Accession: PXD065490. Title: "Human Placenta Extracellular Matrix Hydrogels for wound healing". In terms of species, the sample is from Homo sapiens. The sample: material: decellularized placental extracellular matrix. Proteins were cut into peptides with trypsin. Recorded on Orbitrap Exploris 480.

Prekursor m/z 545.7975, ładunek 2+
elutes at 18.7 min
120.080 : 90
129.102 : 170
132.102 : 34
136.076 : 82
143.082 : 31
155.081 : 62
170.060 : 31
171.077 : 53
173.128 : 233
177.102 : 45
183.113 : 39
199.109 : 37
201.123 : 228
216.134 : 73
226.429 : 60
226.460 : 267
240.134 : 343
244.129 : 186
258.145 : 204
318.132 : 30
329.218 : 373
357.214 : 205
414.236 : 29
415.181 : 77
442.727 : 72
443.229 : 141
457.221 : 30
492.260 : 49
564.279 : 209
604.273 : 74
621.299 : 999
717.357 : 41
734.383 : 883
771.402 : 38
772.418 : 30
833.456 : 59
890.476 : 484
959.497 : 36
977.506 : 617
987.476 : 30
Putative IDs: {"ISGVIGPYRE": "confident, 99%"}
Elemental formula: C49H79N13O15
Theoretical neutral mass: 1089.5819 Da
Matched intensity: 79%
Source protein: Laminin subunit beta-1 (LAMB1, P07942)
Protein positions: 1209-1218
Organism: Homo sapiens
Peptide ends: one end was not made by the enzyme
Order taken from the database: P7-E10
What each peak is:
564.279: y4
621.299: y5
734.383: y6
833.456: y7
890.476: y8
977.506: y9
201.123: b2
258.145: b3
357.214: b4
604.273: y5-NH3
717.357: y6-NH3
959.497: y9-H2O
183.113: b2-H2O
240.134: b3-H2O
173.128: a2
329.218: a4
155.081: int GP
244.129: int SGV
136.076: Y immonium